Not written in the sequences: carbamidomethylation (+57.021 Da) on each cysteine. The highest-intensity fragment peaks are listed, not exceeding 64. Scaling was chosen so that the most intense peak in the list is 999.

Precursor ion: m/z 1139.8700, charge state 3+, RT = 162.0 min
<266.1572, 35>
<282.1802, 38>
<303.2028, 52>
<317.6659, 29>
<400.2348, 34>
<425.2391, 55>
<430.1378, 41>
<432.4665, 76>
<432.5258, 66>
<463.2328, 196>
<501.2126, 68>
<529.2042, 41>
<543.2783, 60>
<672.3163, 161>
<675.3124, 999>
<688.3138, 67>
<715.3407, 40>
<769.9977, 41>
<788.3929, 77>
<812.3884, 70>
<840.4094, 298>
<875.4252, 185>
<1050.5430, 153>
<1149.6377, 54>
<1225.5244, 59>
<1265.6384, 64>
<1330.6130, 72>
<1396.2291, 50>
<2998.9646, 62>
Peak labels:
  303.20 y3
  463.23 y4
  675.31 y6
  788.39 y7
  875.43 y8
  543.28 b5
  672.32 b6
  840.41 b8
  1050.54 b10
  282.18 int API
  425.24 int PIVD
  430.14 int PDCG
  529.20 int PDCGV
Suggested sequence: KGEEVEPAPIVDSGTVSDQDSCLQSLPDCGVK isolated at M+1 (0.90)
Monoisotopic mass: 3415.5759 Da; Bond coverage: 9 of 31; Observed mass: 3416.588 Da (M+1 peak)

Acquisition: The sample originates from Homo sapiens. The protease used was trypsin. Fragmentation: HCD.